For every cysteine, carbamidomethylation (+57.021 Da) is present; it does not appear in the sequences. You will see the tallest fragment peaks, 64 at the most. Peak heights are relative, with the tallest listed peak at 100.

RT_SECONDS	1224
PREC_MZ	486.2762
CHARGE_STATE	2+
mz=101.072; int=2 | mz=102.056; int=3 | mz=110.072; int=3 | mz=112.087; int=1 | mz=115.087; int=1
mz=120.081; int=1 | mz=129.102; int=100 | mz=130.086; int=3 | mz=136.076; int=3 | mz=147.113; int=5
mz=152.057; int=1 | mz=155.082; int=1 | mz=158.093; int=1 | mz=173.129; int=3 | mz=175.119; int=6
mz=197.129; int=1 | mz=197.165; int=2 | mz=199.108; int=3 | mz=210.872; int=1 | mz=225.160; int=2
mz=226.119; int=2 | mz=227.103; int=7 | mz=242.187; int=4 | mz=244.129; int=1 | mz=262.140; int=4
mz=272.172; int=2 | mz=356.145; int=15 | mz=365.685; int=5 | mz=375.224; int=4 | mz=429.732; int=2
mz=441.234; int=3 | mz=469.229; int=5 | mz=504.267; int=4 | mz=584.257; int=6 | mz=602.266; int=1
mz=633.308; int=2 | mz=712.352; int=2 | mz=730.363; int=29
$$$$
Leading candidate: LKPEEIDK, almost certain
Matched intensity: 82%; Cleavages seen: 7 of 7; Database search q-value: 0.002; Neutral mass: 970.538 Da; Stretches of unproven order: none
Labelled peaks: 147.11 is y1 | 262.14 is y2 | 375.22 is y3 | 504.27 is y4 | 633.31 is y5 | 730.36 is y6 | 365.69 is y6^2 | 429.73 is y7^2 | 242.19 is b2 | 129.10 is y1-18 | 130.09 is y1-17 | 244.13 is y2-18 | 712.35 is y6-18 | 225.16 is b2-17 | 356.15 is int. PEE | 469.23 is int. PEEI | 584.26 is int. PEEID | 102.06 is E immonium

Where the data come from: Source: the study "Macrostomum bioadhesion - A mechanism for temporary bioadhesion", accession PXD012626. organism=Macrostomum lignano. Sample conditions: strain: DV1. enzyme=trypsin. Acquired on Q Exactive with HCD.